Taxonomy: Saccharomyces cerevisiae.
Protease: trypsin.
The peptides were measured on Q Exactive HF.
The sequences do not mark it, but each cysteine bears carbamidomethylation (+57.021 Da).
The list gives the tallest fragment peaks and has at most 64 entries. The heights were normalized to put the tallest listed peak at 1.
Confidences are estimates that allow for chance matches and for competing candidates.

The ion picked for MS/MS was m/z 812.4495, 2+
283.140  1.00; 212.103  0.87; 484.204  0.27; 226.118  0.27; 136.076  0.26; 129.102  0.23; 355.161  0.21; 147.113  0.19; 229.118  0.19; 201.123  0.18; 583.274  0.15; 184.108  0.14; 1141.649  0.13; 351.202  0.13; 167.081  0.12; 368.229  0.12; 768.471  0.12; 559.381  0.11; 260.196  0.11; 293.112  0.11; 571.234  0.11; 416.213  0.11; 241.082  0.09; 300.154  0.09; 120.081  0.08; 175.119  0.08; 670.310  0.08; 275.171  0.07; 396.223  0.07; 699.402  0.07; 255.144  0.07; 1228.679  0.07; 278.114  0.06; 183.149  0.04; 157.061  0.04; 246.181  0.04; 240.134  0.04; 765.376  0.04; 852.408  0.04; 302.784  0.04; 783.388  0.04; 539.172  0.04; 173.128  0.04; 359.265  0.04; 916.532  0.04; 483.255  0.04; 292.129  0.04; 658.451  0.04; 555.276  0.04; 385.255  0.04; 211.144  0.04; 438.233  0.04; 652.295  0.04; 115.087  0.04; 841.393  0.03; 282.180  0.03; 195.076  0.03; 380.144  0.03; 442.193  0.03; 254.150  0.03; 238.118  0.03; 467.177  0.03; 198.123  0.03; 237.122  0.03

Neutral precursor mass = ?
1622.884 Da, where the mass equals 2 times (m/z − 1.00728).

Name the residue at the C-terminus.
K, that is, lysine.

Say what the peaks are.
147.11 is y1 +K, 260.20 is y2 +I, 359.27 is y3 +V, 559.38 is y5 +SL, 658.45 is y6 +V, 916.53 is y8 +EE, 1141.65 is y10 +PQ, 1228.68 is y11 +S, 212.10 is b2 +PN, 283.14 is b3 +A, 396.22 is b4 +I, 483.26 is b5 +S, 129.10 is y1-H2O, 195.08 is b2-NH3, 184.11 is a2, 255.14 is a3, 368.23 is a4, 173.13 is internal IS-CO, 198.12 is internal PQ-CO, 201.12 is internal IS, 226.12 is internal PQ, 229.12 is internal EV, 355.16 is internal PQE, 442.19 is internal SPQE, 484.20 is internal PQEE, 583.27 is internal PQEEV

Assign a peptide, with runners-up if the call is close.
1. PNAISPQEEVSLVIK | very strong

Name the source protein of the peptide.
Dolichyl-diphosphooligosaccharide--protein glycosyltransferase subunit 1 (OST1, P41543), residues 120 to 134.

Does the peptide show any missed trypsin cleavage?
No, none.